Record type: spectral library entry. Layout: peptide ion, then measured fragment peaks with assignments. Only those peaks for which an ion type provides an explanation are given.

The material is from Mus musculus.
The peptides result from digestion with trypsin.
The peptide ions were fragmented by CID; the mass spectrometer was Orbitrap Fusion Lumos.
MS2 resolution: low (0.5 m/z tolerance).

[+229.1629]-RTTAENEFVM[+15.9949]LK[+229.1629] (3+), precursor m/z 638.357
359.22 = 10 "y1-NH3+";
376.25 = 33 "y1+";
377.19 = 7 "y1+ iso1";
394.83 = 9 "b5++";
472.26 = 9 "y2-NH3+";
489.34 = 30 "y2+";
516.48 = 51 "b7++";
590.00 = 100 "b8++";
713.09 = 34 "b10++";
713.82 = 9 "y10++";
735.42 = 11 "y4+";
736.39 = 6 "y4+ iso1";
769.56 = 14 "b11++";
1031.47 = 7 "b7+";
1032.54 = 5 "b7+ iso1"
Assignment confidence: 0.99

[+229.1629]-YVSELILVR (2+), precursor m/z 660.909
365.16 = 19 "a1+";
393.21 = 35 "b1+";
464.38 = 16 "a2+";
492.18 = 24 "b2+";
579.35 = 100 "b3+";
580.25 = 24 "b3+ iso1";
613.38 = 40 "y5+";
652.00 = 85 "precursor-H2O++";
708.39 = 60 "b4+";
821.45 = 70 "b5+";
829.43 = 46 "y7+";
928.55 = 65 "y8+";
929.58 = 21 "y8+ iso1";
934.52 = 78 "b6+";
1047.55 = 47 "b7+";
1146.66 = 37 "b8+";
1147.60 = 22 "b8+ iso1"
Assignment confidence: 0.99